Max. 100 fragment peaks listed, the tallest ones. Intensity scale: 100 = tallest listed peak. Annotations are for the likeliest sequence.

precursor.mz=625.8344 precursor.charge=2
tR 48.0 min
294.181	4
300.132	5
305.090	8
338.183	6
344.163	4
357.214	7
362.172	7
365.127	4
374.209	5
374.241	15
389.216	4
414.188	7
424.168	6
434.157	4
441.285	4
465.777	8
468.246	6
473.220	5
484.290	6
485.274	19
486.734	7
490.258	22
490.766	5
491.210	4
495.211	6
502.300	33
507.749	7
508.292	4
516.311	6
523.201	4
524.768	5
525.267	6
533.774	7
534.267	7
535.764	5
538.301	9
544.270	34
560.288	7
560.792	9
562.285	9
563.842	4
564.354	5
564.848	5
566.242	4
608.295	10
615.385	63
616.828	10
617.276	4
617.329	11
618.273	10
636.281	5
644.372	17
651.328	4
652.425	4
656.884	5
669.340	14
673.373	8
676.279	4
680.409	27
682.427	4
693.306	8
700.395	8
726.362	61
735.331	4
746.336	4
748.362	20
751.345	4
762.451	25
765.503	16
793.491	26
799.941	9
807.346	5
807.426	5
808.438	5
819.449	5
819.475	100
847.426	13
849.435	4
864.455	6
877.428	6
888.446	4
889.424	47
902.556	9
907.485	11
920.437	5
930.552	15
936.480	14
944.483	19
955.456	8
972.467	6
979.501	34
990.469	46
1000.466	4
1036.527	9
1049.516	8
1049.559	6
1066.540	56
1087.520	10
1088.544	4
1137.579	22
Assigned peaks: 357.21 is y3-17; 365.13 is internal C[+57.0215]GF; 374.24 is y3; 484.29 is y4-18; 485.27 is y4-17; 490.26 is y8^2+; 502.30 is y4; 524.77 is y9-18^2+; 525.27 is y9-18^2+ isotope; 533.77 is y9^2+; 560.29 is y10-18^2+; 560.79 is y10-18^2+ isotope; 615.39 is y5; 616.83 is precursor-18^2+; 617.33 is precursor-18^2+ isotope; 618.27 is b6-18; 636.28 is b6; 762.45 is y6; 819.48 is y7; 849.44 is a8; 877.43 is b8; 979.50 is y8; 1049.52 is y9-17; 1066.54 is y9; 1087.52 is b10-17; 1137.58 is y10
Possible sequences:
* LASC[+57.0215]GFLQNIK, probability 99%
PTMs: carbamidomethylation on C4; Elemental formula: C55H91N15O16S; Monoisotopic mass: 1249.6489 Da; Error: +4.3 ppm; Matched intensity: 42%; Cleavages seen: 8 of 10
Further peaks fit a co-eluting peptide: YPTYGMSLYR/2 at m/z 625.80, with 338.18 is y2; 362.17 is b3; 538.30 is y4; 669.34 is y5; 726.36 is y6; 889.42 is y7; 990.47 is y8

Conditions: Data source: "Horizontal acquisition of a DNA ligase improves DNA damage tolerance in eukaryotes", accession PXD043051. Derived from Adineta vaga. Conditions of this sample: material: whole animal soluble protein extract. The digestion used trypsin. The experiment used timsTOF Pro as its mass spectrometer.